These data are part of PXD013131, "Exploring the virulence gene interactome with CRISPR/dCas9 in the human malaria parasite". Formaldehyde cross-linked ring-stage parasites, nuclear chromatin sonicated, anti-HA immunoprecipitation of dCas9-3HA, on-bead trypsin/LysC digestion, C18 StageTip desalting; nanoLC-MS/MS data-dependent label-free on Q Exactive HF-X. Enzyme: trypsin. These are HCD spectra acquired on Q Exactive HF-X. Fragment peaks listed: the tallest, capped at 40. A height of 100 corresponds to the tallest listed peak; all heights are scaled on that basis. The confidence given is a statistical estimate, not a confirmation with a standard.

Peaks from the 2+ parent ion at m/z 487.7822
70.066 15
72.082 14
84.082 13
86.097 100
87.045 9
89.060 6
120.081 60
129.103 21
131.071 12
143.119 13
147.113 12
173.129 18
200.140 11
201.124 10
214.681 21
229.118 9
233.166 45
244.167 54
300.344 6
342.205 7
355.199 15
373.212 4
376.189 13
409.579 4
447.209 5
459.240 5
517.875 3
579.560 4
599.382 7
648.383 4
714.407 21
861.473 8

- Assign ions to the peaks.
  147.113 y1 +K | 244.167 y2 +P | 373.212 y3 +E | 599.382 y5 +II | 714.407 y6 +D | 861.473 y7 +F | 376.189 b3 +LFD | 129.103 y1-H2O | 355.199 y3-H2O | 233.166 a2 | 201.124 int DI-CO | 229.118 int DI | 342.205 int DII | 70.066 imm(P) | 84.082 imm(K-NH3) | 86.097 imm(L/I) | 120.081 imm(F)

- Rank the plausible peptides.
  LFDIIEPK
Est. probability: 99%

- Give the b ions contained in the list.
  b3.

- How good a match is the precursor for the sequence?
  Compared with the calculated m/z (487.7815), the error amounts to +1.4 ppm.

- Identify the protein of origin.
  Exoribonuclease, putative (PF3D7_0909400, Q8I358), residues 108 to 115.

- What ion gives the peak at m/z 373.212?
  m/z 373.212, ion y3, the last 3 residues (EPK), charge 1+.